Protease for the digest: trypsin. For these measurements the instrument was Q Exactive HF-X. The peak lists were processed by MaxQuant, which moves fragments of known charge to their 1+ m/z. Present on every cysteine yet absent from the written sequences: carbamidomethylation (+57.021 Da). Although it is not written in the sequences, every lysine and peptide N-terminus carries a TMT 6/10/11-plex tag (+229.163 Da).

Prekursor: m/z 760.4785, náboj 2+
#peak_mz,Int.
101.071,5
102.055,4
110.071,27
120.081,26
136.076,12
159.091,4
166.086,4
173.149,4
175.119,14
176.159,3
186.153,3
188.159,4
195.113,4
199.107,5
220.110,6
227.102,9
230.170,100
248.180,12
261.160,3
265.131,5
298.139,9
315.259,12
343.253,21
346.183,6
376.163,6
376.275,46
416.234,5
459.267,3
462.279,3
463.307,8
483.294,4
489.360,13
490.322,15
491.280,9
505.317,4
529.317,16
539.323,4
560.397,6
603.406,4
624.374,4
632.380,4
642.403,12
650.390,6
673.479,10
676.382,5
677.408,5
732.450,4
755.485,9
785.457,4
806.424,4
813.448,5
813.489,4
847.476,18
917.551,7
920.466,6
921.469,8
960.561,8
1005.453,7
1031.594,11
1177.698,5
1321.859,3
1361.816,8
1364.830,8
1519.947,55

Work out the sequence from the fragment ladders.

For precursor m/z 760.4785 and charge 2+: neutral mass 1518.942 Da.

y-ion ladder, read starting at the C-terminus, from H2O plus a proton (19.018):
y1 376.275: +357.257 = K(+229.16)
y2 489.360: +113.085 = L/I
y3 560.397: +71.037 = A
y4 673.479: +113.082 = L/I
y6 917.551: +244.072 = possibly D + E, or M(+15.99) + P (order not shown)
y8 1177.698: +260.147 = possibly F + L/I (order not shown)
From the final y ion to the full peptide (MH+): 342.25 = L/I with the terminal +229.16

b ladder, read from the N-terminal end, beginning with a proton (1.007):
b1 343.253: +342.246 = L/I with the terminal +229.16
b2 490.322: +147.069 = F
b3 603.406: +113.084 = L/I
b4 732.450: +129.044 = E
b5 847.476: +115.026 = D
b6 960.561: +113.085 = L/I
b7 1031.594: +71.033 = A
Whole peptide (MH+, less water) minus the last b ion: 470.35 = possibly K(+229.16) + L/I (order not shown)

Match: LFIEDLAIK, calculated mass 1518.943 Da. The steps do not tell L from I, so the letters chosen there are not shown by the ladders.

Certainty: 99%
Assignments: intact tag at 230.170, parent at 1519.947, y1 at 376.275, imm. F at 120.081, b1 at 343.253, b5 at 847.476, b2 at 490.322, y2 at 489.360, a1 at 315.259, b7 at 1031.594, y4 at 673.479, b6 at 960.561, y6 at 917.551, y3 at 560.397, y8 at 1177.698, b3 at 603.406, imm. E at 102.055, b4 at 732.450